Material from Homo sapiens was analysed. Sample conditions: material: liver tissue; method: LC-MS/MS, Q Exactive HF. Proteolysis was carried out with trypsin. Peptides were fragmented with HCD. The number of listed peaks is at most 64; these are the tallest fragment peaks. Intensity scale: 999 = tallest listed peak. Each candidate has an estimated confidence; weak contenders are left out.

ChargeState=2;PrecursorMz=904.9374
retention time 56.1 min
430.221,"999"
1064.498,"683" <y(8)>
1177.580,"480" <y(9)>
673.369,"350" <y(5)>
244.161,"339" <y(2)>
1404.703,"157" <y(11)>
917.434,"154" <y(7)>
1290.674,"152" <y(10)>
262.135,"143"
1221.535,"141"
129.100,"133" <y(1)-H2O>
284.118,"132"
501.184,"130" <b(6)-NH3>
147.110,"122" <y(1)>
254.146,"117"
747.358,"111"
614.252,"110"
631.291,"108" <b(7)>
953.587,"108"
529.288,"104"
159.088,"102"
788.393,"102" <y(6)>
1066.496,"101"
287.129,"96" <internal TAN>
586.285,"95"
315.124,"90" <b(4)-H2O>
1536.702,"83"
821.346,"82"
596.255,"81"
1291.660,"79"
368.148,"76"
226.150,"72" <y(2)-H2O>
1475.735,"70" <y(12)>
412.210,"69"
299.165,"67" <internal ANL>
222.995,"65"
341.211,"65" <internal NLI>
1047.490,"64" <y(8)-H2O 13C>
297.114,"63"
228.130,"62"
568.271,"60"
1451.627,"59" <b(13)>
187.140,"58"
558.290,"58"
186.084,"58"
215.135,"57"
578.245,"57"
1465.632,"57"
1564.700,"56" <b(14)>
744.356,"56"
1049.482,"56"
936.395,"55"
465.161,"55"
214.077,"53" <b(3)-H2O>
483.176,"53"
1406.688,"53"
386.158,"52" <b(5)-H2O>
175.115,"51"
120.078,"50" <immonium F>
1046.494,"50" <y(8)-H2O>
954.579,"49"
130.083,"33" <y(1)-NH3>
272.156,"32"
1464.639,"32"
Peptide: GSSTANLIFEDC[+57.0215]RIPK with an M+1 precursor
Conf.: 90%
Precursor neutral mass: 1807.860 Da (M+1 peak)
Residues the ladder does not order: G1-T4, C12-R13